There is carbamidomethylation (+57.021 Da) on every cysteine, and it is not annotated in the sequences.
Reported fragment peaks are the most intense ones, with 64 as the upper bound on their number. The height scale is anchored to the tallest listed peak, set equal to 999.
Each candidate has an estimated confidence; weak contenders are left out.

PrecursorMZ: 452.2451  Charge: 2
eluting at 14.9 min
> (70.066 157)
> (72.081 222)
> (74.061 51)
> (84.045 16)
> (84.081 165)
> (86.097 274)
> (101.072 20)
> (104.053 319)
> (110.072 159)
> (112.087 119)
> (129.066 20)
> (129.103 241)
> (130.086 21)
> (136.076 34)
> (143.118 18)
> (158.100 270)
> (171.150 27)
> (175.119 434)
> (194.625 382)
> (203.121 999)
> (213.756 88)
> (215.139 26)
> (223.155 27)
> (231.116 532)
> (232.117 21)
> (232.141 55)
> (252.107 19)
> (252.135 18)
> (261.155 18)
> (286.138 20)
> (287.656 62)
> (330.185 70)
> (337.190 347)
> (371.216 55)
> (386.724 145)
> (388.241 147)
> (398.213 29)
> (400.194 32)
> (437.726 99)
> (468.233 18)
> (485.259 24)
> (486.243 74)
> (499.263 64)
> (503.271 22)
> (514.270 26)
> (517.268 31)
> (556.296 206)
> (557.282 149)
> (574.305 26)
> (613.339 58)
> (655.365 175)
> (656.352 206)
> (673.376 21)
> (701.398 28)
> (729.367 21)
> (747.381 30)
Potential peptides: {"MVVADGRR": 0.99}
PTMs: none
Molecular formula: C36H66N14O11S
Calculated monoisotopic mass: 902.4756 Da
Precursor mass error: +0.0 ppm
Backbone bonds with an ion: 6 of 7
Protein match: Vinculin (DPMN_012852, A0A9D4N7T8)
Species: Dreissena polymorpha
Precursor neutral mass: 902.476 Da
Stretches of unproven order: G6-R7
Identified fragments:
  72.081 immonium V
  104.053 immonium M
  112.087 immonium R-NH3
  175.119 y1+
  203.121 a2+
  231.116 b2+
  252.135 y4++
  286.138 int VAD
  287.656 y5++
  330.185 b3+
  337.190 y6++
  371.216 y3-NH3+
  386.724 y7++
  388.241 y3+
  400.194 int ADGR
  485.259 y4-H2O+
  486.243 y4-NH3+
  503.271 y4+
  556.296 y5-H2O+
  557.282 y5-NH3+
  574.305 y5+
  655.365 y6-H2O+
  656.352 y6-NH3+
  673.376 y6+
  729.367 b7+

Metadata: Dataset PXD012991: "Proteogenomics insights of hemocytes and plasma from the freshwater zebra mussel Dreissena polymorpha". Source organism: Dreissena polymorpha. The proteins underwent trypsin digestion. The experiment used Q Exactive as its mass spectrometer.